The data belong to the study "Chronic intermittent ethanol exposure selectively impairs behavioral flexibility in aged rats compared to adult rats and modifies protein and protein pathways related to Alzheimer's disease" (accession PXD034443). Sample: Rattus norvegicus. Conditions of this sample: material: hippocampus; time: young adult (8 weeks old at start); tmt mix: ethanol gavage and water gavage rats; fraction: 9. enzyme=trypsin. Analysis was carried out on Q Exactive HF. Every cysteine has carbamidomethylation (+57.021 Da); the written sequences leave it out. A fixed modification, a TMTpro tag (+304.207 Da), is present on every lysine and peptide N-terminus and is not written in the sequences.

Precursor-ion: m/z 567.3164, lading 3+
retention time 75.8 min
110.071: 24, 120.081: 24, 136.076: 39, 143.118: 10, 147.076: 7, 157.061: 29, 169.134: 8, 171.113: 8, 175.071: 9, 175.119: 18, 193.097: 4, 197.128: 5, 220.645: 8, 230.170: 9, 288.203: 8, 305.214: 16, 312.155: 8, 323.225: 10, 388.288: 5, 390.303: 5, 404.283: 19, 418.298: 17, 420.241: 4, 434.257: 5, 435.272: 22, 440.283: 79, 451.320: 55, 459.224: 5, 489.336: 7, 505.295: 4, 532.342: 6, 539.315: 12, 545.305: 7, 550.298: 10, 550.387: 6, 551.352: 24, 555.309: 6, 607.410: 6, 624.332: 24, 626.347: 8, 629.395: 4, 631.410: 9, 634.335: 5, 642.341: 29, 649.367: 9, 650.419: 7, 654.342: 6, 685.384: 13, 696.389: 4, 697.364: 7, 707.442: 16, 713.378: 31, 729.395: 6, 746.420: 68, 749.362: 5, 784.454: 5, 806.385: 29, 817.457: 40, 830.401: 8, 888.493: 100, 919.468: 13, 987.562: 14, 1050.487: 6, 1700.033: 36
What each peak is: y1 = 175.119, y2 = 288.203, y3 = 435.272, y4 = 550.298, y5 = 649.367, y6 = 746.420, y7 = 817.457, y8 = 888.493, y9 = 987.562, b3 = 642.341, b4 = 713.378, y6-NH3 = 729.395, b3-H2O = 624.332, a4 = 685.384, int. AV-CO = 143.118, int. PV-CO = 169.134, int. AV = 171.113, int. PV = 197.128, int. PVD = 312.155, int. PVDF = 459.224, Imm-F = 120.081, Imm-Y = 136.076, cleaved tag = 305.214
Best match: SSYAVAAPVDFLR, probability 0.99
Molecular formula: C72[13C]7H123N17[15N]2O22
Calculated mass: 1698.9266 Da
Precursor mass error: +0.5 ppm
Share of listed intensity explained: 49%
Bonds covered: 10 of 12
Protein's organism: Rattus norvegicus
Observed mass: 1698.927 Da
Stretches of unproven order: S1-Y3